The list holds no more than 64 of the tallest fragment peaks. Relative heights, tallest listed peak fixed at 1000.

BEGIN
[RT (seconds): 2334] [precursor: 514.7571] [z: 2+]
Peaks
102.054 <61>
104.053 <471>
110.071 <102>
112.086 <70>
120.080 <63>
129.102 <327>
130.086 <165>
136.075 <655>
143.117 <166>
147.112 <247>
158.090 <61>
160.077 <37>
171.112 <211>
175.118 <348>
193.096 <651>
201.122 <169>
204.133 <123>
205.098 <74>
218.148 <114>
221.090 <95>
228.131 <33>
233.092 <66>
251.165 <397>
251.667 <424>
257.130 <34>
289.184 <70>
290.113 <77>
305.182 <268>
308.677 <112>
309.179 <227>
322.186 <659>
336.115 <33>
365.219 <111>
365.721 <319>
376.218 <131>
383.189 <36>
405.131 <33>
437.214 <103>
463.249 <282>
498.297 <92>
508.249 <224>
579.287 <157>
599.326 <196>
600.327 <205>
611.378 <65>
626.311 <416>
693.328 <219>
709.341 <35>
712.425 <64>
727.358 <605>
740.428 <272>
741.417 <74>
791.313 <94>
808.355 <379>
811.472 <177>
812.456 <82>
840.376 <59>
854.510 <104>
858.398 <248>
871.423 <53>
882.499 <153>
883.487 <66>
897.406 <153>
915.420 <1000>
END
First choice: IGMTYSATGK, probability 99%
Mods: none; Elemental formula: C44H73N11O15S; Mass error: -1.2 ppm
Marked peaks: 104.05 (immonium M), 129.10 (y1-18), 130.09 (y1-17), 136.08 (immonium Y), 143.12 (a2), 147.11 (y1), 171.11 (b2), 204.13 (y2), 205.10 (int MT-28), 233.09 (int MT), 290.11 (int GMT), 305.18 (y3), 376.22 (y4), 463.25 (y5), 626.31 (y6), 709.34 (y7-18), 727.36 (y7), 858.40 (y8), 897.41 (y9-18), 915.42 (y9)

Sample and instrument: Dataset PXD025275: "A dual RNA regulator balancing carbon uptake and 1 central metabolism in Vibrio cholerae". Organism(s): Vibrio cholerae O1 biovar El Tor str. N16961. Anti-FLAG co-immunoprecipitation from mid-log LB cultures; SP3 cleanup, reduction, alkylation, trypsin digestion; nanoLC on Acclaim PepMap C18 (50 cm) coupled to Q Exactive Plus; Proteome Discoverer SequestHT search. Experimental condition: material: cell lysate immunoprecipitate; genotype: wild type with SPA-tagged vcdP over-expression plasmid; treatment: anti-FLAG pull-down; medium: LB; time: mid-log phase. Protease: trypsin. Acquired on Q Exactive Plus with HCD.